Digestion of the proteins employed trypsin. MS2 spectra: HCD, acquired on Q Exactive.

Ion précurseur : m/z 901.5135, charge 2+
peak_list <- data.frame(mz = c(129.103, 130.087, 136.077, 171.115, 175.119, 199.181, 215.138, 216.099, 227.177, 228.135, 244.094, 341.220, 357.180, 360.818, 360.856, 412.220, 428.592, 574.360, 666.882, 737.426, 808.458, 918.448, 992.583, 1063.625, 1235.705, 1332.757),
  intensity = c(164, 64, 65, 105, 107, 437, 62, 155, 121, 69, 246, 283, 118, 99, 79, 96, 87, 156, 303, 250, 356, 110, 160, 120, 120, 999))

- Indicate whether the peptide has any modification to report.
  Negative.

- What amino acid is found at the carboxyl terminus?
  Residue: lysine (K).

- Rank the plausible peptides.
  IINEPTAAAIAYGLEKK (99%)

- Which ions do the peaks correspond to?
  y1-H2O = 129.103, y1-NH3 = 130.087, imm. Y = 136.077, int(GL) = 171.115, a2 = 199.181, int(NE-CO) = 216.099, b2 = 227.177, int(IN) = 228.135, int(NE) = 244.094, b3 = 341.220, int(INE) = 357.180, int(PTAAA) = 412.220, y5 = 574.360, y13++ = 666.882, y6 = 737.426, y7 = 808.458, y9 = 992.583, y10 = 1063.625, y12 = 1235.705, y13 = 1332.757

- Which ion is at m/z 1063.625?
  m/z 1063.625 corresponds to y10, i.e. the last 10 residues (AAIAYGLEKK), charge 1+.

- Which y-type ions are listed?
  y5, y6, y7, y9, y10, y12 and y13.

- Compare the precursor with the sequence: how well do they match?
  The calculated value is m/z 901.5066, and the resulting error is +7.7 ppm.